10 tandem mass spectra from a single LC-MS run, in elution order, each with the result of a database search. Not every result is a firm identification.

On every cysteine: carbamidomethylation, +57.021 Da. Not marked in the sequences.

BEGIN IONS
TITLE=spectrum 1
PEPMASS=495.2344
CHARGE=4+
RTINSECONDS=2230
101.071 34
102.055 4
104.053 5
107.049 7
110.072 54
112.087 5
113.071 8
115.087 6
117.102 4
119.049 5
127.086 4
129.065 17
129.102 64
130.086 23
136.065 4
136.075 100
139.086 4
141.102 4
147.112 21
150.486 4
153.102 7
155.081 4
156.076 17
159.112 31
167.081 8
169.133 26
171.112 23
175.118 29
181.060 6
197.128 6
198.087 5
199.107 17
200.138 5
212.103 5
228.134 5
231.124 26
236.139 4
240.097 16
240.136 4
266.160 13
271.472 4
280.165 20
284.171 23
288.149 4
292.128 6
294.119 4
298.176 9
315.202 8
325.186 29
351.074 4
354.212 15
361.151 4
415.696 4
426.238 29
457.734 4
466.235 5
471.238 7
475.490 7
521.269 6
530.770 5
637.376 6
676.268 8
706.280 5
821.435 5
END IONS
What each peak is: 147.112: y1 +K | 284.171: y2 +H | 637.376: y5 +PQK | 199.107: b2 +TP | 298.176: b3 +V | 426.238: b4 +Q | 129.102: y1-H2O | 130.086: y1-NH3 | 266.160: y2-H2O | 280.165: b3-H2O | 171.112: a2 | 325.186: internal PVQ | 354.212: internal PQK | 101.071: immonium Q | 110.072: immonium H | 136.075: immonium Y
Peptide call: TPVQYSQQQNS[Phospho]PQKHK
Confidence in the match: medium
Other contenders: TPVQYS[Phospho]QQQNSPQKHK, very low; TPVQY[Phospho]SQQQNSPQKHK, very low
Organism: Homo sapiens

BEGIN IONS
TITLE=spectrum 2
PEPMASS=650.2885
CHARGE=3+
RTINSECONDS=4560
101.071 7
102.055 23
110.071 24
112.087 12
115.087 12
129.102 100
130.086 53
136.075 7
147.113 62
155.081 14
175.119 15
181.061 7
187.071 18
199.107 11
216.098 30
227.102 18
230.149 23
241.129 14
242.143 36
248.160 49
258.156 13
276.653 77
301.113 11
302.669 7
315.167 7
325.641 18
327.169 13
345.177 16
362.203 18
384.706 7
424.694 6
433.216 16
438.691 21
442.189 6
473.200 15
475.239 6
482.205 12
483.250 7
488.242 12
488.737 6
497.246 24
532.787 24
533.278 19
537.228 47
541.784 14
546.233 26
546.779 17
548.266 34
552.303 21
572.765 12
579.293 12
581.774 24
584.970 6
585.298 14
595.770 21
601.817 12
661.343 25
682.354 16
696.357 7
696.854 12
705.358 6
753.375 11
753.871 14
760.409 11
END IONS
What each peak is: 147.113: y1 +K | 248.160: y2 +T | 362.203: y3 +N | 548.266: y5 +GE | 661.343: y6 +I | 760.409: y7 +V | 258.156: b2 +TR | 129.102: y1-H2O | 130.086: y1-NH3 | 230.149: y2-H2O | 345.177: y3-NH3 | 241.129: b2-NH3 | 242.143: b4-H3PO4++ | 325.641: b5-H3PO4++ | 438.691: b7-H3PO4++ | 482.205: b8-H3PO4++ | 546.233: b9-H3PO4++ | 595.770: b10-H3PO4++ | 301.113: internal GEN | 315.167: internal SQV | 442.189: internal PESQ | 101.071: immonium Q | 102.055: immonium E | 112.087: immonium R-NH3
Peptide call: TRS[Phospho]RS[Phospho]PESQVIGENTK
Confidence in the match: fairly high
Other contenders: T[Phospho]RSRS[Phospho]PESQVIGENTK, very low
Chemical formula: C72H127N25O34P2
Explained intensity: 49%
Organism: Homo sapiens

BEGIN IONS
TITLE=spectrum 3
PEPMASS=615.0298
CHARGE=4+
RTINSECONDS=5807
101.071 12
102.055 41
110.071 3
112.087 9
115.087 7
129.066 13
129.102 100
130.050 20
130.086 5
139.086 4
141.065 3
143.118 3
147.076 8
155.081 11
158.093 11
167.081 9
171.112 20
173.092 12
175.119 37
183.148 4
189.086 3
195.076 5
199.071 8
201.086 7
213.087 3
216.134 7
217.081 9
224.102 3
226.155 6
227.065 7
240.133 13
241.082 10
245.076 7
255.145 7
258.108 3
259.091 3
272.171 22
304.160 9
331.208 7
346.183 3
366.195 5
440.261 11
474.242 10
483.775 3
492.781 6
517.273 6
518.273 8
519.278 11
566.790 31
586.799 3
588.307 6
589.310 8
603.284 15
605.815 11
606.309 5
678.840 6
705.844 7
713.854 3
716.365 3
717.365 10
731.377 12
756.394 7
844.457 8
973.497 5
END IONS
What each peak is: 175.119: y1 +R | 346.183: y3 +GN | 474.242: y4 +Q | 603.284: y5 +E | 731.377: y6 +K | 366.195: y6++ | 844.457: y7 +L | 973.497: y8 +E | 586.799: y10++ +AQ | 678.840: y12++ +PS | 171.112: b2 +LG | 158.093: y1-NH3 | 143.118: a2 | 101.071: immonium Q | 102.055: immonium E | 112.087: immonium R-NH3
Peptide call: LGAGGGS[Phospho]PEKS[Phospho]PSAQELKEQGNR
Confidence in the match: medium

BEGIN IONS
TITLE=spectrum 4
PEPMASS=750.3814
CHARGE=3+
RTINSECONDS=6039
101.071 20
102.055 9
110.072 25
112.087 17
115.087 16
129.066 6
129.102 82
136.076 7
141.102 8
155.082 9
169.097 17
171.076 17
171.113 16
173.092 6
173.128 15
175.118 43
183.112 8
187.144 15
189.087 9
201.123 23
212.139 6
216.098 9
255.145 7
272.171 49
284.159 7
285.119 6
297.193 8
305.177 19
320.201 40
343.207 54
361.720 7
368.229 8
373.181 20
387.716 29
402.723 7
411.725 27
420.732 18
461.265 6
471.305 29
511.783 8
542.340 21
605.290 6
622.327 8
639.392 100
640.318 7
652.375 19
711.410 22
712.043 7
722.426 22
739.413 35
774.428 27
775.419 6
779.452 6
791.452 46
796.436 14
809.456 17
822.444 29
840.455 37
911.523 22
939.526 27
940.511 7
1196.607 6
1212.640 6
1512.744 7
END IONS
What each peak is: 175.118: y1 +R | 272.171: y2 +P | 343.207: y3 +A | 471.305: y4 +K | 542.340: y5 +A | 639.392: y6 +P | 320.201: y6++ | 605.290: y11++ | 373.181: b3 +ESR | 739.413: b7 | 840.455: b8 +T | 420.732: b8++ | 939.526: b9 +V | 255.145: y2-NH3 | 722.426: y7-H3PO4 | 361.720: y7-H3PO4++ | 809.456: y8-H3PO4 | 1212.640: y12-H3PO4 | 622.327: b6-H2O | 822.444: b8-H2O | 411.725: b8-H2O++ | 461.265: b9-H2O++ | 511.783: b10-H2O++ | 102.055: a1 | 189.087: a2 | 711.410: a7 | 911.523: a9 | 141.102: internal PA-CO | 155.082: internal PG | 169.097: internal PA | 171.113: internal GL | 173.128: internal VT-CO | 183.112: internal VT-H2O | 201.123: internal VT | 216.098: internal SQ | 297.193: internal PAK | 368.229: internal PAKA | 101.071: immonium Q | 112.087: immonium R-NH3
Peptide call: ESRPGLVTVTSSQST[Phospho]PAKAPR
Confidence in the match: high
Chemical formula: C91H158N29O35P
Explained intensity: 68%
Organism: Homo sapiens

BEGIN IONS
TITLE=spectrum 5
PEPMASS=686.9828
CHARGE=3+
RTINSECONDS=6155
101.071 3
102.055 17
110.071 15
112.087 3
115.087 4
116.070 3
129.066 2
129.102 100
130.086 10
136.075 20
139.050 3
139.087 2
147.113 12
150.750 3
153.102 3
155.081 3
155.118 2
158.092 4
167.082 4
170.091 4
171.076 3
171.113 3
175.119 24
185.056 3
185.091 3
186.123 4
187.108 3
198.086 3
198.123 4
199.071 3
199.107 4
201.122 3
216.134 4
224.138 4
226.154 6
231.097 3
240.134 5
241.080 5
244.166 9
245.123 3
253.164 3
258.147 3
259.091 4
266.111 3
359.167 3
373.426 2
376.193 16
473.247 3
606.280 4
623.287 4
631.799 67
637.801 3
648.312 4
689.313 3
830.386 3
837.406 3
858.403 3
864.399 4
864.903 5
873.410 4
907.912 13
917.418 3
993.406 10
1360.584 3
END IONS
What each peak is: 175.119: y1 +R | 376.193: y4 +GGS | 606.280: y6 +TE | 993.406: y9 +EEE | 631.799: y11++ +IR | 689.313: y12++ +D | 216.134: b2 +KS | 158.092: y1-NH3 | 245.123: y2-NH3 | 359.167: y4-NH3 | 623.287: y11-NH3++ | 1360.584: y12-NH3 | 830.386: y15-NH3++ | 873.410: y16-H3PO4++ | 198.123: b2-H2O | 199.107: b2-NH3 | 102.055: immonium E | 112.087: immonium R-NH3
Peptide call: KSS[Phospho]SLVDIREEETEGGSR
Confidence in the match: low
Other contenders: KSSS[Phospho]LVDIREEETEGGSR, very low
Organism: Homo sapiens

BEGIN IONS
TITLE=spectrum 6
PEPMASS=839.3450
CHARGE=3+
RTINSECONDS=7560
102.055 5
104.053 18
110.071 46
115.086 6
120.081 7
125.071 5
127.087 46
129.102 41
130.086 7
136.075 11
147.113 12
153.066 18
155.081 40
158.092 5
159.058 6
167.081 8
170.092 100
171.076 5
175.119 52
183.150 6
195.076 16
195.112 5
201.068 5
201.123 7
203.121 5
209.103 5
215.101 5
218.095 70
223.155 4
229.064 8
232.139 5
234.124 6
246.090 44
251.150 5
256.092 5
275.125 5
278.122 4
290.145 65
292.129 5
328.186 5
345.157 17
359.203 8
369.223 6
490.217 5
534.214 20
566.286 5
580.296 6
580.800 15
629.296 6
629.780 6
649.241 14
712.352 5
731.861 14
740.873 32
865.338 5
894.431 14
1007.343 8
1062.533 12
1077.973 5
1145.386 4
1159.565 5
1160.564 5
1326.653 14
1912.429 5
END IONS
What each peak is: 175.119: y1 +R | 290.145: y2 +D | 534.214: y4 +ED | 649.241: y5 +D | 246.090: b2 +NM | 345.157: b3 +V | 158.092: y1-NH3 | 229.064: b2-NH3 | 218.095: a2 | 215.101: internal VD | 223.155: internal HL-CO | 251.150: internal HL | 275.125: internal HH | 328.186: internal VDL | 490.217: internal NTHH | 102.055: immonium E | 104.053: immonium M | 110.071: immonium H
Peptide call: NMVDLVNTHHLHS[Phospho]SSDDEDDR
Confidence in the match: low
Other contenders: NMVDLVNTHHLHSS[Phospho]SDDEDDR, very low; NMVDLVNTHHLHSSS[Phospho]DDEDDR, very low
Organism: Homo sapiens

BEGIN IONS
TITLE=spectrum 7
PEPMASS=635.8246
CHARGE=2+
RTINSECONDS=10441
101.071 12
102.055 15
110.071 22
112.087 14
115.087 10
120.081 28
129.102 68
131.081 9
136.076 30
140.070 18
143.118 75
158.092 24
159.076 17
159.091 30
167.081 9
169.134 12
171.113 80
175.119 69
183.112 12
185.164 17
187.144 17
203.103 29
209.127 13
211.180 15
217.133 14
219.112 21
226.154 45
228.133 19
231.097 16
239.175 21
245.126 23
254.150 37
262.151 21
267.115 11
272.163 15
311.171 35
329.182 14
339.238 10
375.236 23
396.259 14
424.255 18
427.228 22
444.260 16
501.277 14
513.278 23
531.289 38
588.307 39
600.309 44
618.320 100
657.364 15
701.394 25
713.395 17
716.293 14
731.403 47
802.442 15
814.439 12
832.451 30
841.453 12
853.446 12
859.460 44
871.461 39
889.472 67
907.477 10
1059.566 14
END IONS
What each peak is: 175.119: y1 +R | 262.151: y2 +S | 375.236: y3 +L | 716.293: y6 +SSS[Phospho] | 171.113: b2 +LG | 158.092: y1-NH3 | 245.126: y2-NH3 | 444.260: y4-H3PO4 | 531.289: y5-H3PO4 | 618.320: y6-H3PO4 | 731.403: y7-H3PO4 | 832.451: y8-H3PO4 | 889.472: y9-H3PO4 | 424.255: b5-H2O | 143.118: a2 | 228.133: internal GLG | 254.150: internal LGT-H2O | 272.163: internal LGT | 329.182: internal GLGT | 112.087: immonium R-NH3
Peptide call: LGLGTLSSS[Phospho]LSR
Confidence in the match: medium
Other contenders: LGLGTLSS[Phospho]SLSR, very low
Organism: Homo sapiens

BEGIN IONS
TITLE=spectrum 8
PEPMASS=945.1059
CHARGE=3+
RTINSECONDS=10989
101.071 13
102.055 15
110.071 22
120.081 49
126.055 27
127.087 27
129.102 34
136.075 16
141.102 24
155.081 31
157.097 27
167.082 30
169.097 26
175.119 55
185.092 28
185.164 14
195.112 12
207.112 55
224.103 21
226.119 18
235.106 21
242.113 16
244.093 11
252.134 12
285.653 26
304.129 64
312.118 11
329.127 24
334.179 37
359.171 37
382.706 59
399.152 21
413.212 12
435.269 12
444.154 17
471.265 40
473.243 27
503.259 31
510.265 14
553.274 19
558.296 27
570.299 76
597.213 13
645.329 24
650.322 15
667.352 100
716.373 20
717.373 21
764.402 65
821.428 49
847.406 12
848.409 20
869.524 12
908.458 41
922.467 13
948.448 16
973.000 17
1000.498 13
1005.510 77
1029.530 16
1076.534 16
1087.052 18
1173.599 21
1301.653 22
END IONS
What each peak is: 175.119: y1 +R | 473.243: y5 | 570.299: y6 +P | 285.653: y6++ | 667.352: y7 +P | 334.179: y7++ | 764.402: y8 +P | 382.706: y8++ | 821.428: y9 +G | 908.458: y10 +S | 1005.510: y11 +P | 503.259: y11++ | 1173.599: y13 +PA | 1301.653: y15 +GA | 922.467: y20++ | 973.000: y21++ +T | 1029.530: y22++ +L | 1087.052: y23++ +D | 235.106: b2 +SF | 359.171: y4-NH3 | 553.274: y6-NH3 | 650.322: y7-NH3 | 304.129: b3-H3PO4 | 207.112: a2 | 127.087: internal GP-CO | 141.102: internal AP-CO | 155.081: internal GP | 157.097: internal PS-CO | 167.082: internal PS-H2O | 169.097: internal AP | 185.092: internal PS | 195.112: internal PP | 224.103: internal PSG-H2O | 226.119: internal GAP | 242.113: internal PSG | 244.093: internal QD | 252.134: internal GPP | 101.071: immonium Q | 120.081: immonium F
Peptide call: SFS[Phospho]MQDLTTIRGDGAPAPSGPPPPGSGR
Confidence in the match: fairly high
Other contenders: S[Phospho]FSMQDLTTIRGDGAPAPSGPPPPGSGR, very low
Chemical formula: C117H186N35O43PS
Explained intensity: 73%
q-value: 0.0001
Organism: Homo sapiens

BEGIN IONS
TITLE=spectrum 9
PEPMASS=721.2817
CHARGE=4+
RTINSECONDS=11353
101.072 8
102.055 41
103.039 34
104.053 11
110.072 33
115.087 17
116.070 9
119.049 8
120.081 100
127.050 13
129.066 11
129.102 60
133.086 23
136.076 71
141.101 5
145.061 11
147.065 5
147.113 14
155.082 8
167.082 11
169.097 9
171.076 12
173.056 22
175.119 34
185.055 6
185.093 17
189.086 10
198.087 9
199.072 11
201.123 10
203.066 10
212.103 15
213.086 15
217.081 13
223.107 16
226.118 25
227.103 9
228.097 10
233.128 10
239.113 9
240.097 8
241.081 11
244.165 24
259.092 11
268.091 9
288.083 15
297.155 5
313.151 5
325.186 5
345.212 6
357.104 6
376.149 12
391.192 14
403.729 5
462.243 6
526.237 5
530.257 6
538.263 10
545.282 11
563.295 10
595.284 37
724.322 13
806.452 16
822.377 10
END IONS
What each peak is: 147.113: y1 +K | 244.165: y2 +P | 345.212: y3 +T | 806.452: y7 | 403.729: y7++ | 173.056: b2 +DG | 288.083: b3 +D | 129.102: y1-H2O | 233.128: y4-NH3++ | 357.104: b4-H2O | 145.061: a2 | 325.186: internal PQV | 376.149: internal YDP | 462.243: internal PQVH | 563.295: internal PQVHT | 101.072: immonium Q | 102.055: immonium E | 104.053: immonium M | 110.072: immonium H | 120.081: immonium F | 136.076: immonium Y
Peptide call: DGDSYDPYDFS[Phospho]DTEEEMPQVHTPK
Confidence in the match: very low
Other contenders: DGDSY[Phospho]DPYDFSDTEEEMPQVHTPK, very low; DGDSYDPY[Phospho]DFSDTEEEMPQVHTPK, very low; DGDSYDPYDFSDT[Phospho]EEEMPQVHTPK, very low

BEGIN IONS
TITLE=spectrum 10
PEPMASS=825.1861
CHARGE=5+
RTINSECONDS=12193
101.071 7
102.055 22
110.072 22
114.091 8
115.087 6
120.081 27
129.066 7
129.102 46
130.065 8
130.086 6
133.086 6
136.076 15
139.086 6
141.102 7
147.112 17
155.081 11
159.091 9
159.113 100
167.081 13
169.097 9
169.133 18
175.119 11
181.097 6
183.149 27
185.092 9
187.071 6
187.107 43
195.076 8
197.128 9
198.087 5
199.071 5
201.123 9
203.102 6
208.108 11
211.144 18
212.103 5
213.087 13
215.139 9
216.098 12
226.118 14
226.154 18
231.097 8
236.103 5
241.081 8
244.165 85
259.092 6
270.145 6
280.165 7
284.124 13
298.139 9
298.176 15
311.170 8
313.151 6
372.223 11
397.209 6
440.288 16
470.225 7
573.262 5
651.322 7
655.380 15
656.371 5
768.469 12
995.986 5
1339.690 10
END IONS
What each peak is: 147.112: y1 +K | 244.165: y2 +P | 440.288: y4 +PV | 655.380: y6 +TN | 768.469: y7 +I | 1339.690: y12 | 187.107: b2 +SV | 129.102: y1-H2O | 130.086: y1-NH3 | 226.154: y2-H2O | 169.097: b2-H2O | 470.225: b5-H3PO4 | 159.113: a2 | 169.133: internal VP-CO | 183.149: internal PL-CO | 185.092: internal PD-CO | 187.071: internal AD | 197.128: internal VP | 198.087: internal TN-H2O | 201.123: internal LS | 203.102: internal ET-CO | 211.144: internal PL | 212.103: internal NP | 213.087: internal PD | 215.139: internal IT | 216.098: internal TN | 231.097: internal ET | 270.145: internal PAT | 280.165: internal PLS-H2O | 298.176: internal PLS | 311.170: internal NPV | 313.151: internal TNP | 372.223: internal VKGS | 651.322: internal PPATHF | 102.055: immonium E | 110.072: immonium H | 120.081: immonium F
Peptide call: SVVS[Phospho]DLEADDVKGSVPLSSS[Phospho]PPATHFPDETEITNPVPK
Confidence in the match: very low
Other contenders: SVVSDLEADDVKGS[Phospho]VPLSSS[Phospho]PPATHFPDETEITNPVPK, very low; SVVSDLEADDVKGSVPLSS[Phospho]S[Phospho]PPATHFPDETEITNPVPK, very low

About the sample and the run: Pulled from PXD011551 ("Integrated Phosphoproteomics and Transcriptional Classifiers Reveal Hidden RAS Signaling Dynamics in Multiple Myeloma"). Derived from Homo sapiens. Sample details: health: multiple myeloma; strain: MM.1S; extract: phosphopeptide enrichment (Fe3+-IMAC). Enzyme used for proteolysis: trypsin. Fragment spectra were generated by HCD and measured on Q Exactive Plus.